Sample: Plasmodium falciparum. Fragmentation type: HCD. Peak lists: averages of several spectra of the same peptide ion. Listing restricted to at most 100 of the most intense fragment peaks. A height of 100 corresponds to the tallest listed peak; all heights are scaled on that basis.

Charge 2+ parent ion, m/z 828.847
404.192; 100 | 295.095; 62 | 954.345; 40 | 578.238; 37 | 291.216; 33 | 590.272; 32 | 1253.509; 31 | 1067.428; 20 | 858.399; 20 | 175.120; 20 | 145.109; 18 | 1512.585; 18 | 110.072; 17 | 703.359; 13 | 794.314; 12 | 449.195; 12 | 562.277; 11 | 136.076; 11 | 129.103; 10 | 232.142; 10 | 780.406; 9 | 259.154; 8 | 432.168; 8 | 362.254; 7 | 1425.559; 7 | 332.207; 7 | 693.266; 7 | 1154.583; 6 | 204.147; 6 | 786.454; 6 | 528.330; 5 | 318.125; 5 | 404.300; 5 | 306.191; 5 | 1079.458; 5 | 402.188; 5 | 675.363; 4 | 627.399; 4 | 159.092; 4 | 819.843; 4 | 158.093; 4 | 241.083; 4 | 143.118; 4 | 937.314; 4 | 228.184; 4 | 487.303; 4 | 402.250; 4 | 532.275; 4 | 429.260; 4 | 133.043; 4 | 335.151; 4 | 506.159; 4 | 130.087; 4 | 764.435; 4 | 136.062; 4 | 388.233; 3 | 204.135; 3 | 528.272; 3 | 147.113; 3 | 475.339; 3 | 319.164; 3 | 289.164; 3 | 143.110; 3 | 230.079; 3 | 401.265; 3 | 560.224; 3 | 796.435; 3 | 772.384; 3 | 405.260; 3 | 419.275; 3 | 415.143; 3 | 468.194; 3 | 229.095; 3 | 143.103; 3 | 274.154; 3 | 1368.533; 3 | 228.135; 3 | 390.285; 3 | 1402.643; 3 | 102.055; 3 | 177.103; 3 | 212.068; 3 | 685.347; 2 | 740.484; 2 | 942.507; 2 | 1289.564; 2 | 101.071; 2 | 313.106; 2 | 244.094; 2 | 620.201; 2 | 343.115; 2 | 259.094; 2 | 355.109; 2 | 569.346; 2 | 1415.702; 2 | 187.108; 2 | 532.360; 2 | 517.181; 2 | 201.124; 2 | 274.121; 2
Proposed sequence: [iTRAQ4plex]-SGDWIC[Carbamidomethyl]TDENC[Carbamidomethyl]R, very strong
Chemical formula: C63[13C]3H101N20[15N]O25S2
Monoisotopic mass: 1655.6790 Da
Order not fixed by the main ion series: none
Explained peaks: y1 at 175.120; y2 at 335.151; y3 at 449.195; y4 at 578.238; y5 at 693.266; y6 at 794.314; y7 at 954.345; y8 at 1067.428; y9 at 1253.509; y10 at 1368.533; y11 at 1425.559; b1 at 232.142; b2 at 289.164; b3 at 404.192; b4 at 590.272; b5 at 703.359; b8 at 1079.458; y1-NH3 at 158.093; y2-NH3 at 318.125; y3-NH3 at 432.168; y4-H2O at 560.224; y7-NH3 at 937.314; b5-H2O at 685.347; a1 at 204.147; a4 at 562.277; a5 at 675.363; precursor-H2O²⁺ at 819.843; internal-EN at 244.094; internal-IC[Carbamidomethyl] at 274.121; internal-C[Carbamidomethyl]TDE at 506.159; imm. E at 102.055; imm. C(cam) at 133.043; imm. W at 159.092; intact tag at 145.109